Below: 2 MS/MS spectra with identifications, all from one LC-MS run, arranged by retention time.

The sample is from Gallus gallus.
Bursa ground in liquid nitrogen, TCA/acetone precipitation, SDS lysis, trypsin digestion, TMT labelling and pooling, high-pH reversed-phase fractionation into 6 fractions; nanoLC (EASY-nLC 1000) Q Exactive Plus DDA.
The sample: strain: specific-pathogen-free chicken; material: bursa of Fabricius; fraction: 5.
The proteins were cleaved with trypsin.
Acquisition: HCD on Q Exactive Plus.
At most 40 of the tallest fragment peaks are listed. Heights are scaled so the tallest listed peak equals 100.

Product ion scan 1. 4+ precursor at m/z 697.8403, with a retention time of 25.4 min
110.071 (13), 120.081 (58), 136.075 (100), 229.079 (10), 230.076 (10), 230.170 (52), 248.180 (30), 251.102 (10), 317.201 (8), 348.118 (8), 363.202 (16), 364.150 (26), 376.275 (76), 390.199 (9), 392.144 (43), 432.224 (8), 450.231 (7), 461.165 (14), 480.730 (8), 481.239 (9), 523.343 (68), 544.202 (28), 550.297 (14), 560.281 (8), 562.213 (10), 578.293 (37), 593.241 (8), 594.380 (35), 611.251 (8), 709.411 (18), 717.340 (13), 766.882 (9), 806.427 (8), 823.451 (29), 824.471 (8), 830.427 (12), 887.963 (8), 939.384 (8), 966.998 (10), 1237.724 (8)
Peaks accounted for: {"376.275": "y1", "523.343": "y2", "594.380": "y3", "709.411": "y4", "823.451": "y5", "766.882": "y16++", "229.079": "b2", "392.144": "b3", "806.427": "y5-NH3", "461.165": "b4-H2O", "562.213": "b5-H2O", "364.150": "a3", "230.076": "internal ND", "251.102": "internal YS", "363.202": "internal PPPA", "450.231": "internal PPPAS", "481.239": "internal PPASGA", "120.081": "imm(F)", "136.075": "imm(Y)", "230.170": "cleaved tag"}
Call: [+42.0106]-ADYSTVPPPASGAPGGGGGGGGGVNDAFK[+229.1629]
ID confidence: very likely, 90%

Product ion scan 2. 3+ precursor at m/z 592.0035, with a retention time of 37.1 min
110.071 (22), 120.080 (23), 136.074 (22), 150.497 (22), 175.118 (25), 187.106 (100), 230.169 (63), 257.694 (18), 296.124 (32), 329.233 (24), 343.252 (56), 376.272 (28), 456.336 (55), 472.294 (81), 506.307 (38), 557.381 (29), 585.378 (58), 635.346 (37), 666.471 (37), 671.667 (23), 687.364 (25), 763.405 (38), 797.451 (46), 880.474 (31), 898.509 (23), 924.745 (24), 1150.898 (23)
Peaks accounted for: {"175.118": "y1", "506.307": "y4", "635.346": "y5", "763.405": "y6", "343.252": "b1", "472.294": "b2", "585.378": "b3", "797.451": "b5", "898.509": "b6", "557.381": "a3", "120.080": "imm(F)", "230.169": "cleaved tag"}
Call: [+229.1629]-LEIPDTLQELFAR
ID confidence: near certain, 99%